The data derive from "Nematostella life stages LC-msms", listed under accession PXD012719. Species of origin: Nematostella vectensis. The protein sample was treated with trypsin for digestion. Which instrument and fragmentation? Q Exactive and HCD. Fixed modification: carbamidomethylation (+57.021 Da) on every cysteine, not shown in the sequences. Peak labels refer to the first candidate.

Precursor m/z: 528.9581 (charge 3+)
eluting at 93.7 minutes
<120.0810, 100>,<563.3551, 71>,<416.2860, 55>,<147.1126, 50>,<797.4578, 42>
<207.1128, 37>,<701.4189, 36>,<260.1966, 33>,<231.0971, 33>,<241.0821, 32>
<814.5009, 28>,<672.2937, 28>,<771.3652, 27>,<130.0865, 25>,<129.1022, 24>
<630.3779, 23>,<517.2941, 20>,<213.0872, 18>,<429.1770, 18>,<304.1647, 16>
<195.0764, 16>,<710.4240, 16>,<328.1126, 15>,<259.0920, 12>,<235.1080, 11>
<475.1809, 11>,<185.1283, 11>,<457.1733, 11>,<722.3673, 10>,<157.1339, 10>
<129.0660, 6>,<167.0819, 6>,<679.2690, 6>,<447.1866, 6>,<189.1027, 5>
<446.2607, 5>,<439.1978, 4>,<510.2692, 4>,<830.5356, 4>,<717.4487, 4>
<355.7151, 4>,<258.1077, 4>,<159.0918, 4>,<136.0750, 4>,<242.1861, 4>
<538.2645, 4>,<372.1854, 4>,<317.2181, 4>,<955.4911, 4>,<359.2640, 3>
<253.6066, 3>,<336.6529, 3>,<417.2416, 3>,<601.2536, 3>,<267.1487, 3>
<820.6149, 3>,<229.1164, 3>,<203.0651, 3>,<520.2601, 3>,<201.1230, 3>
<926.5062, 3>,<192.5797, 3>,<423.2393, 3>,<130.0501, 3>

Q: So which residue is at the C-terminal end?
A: Lysine (K).

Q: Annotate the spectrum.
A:
| m/z | ion |
|---|---|
| 147.11 | y1 +K |
| 260.20 | y2 +L |
| 317.22 | y3 +G |
| 446.26 | y4 +E |
| 517.29 | y5 +A |
| 630.38 | y6 +L |
| 701.42 | y7 +A |
| 814.50 | y8 +L |
| 601.25 | b6 |
| 672.29 | b7 +A |
| 336.65 | b7^2+ |
| 771.37 | b8 +V |
| 955.49 | b10 +LA |
| 129.10 | y1-H2O |
| 130.09 | y1-NH3 |
| 242.19 | y2-H2O |
| 235.11 | b5-NH3^2+ |
| 258.11 | int AEG |
| 372.19 | int KGGE |

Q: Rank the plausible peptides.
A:
1) NKGGEDAVLALAEGLK (99%)

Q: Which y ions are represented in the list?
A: y1, y2, y3, y4, y5, y6, y7 and y8.

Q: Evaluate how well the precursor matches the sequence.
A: Referenced to the computed m/z of 528.9579, the error is +0.4 ppm.

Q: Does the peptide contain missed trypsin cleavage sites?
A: Missed sites: 1, after K2.

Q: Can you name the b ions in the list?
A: b6, b7, b8 and b10.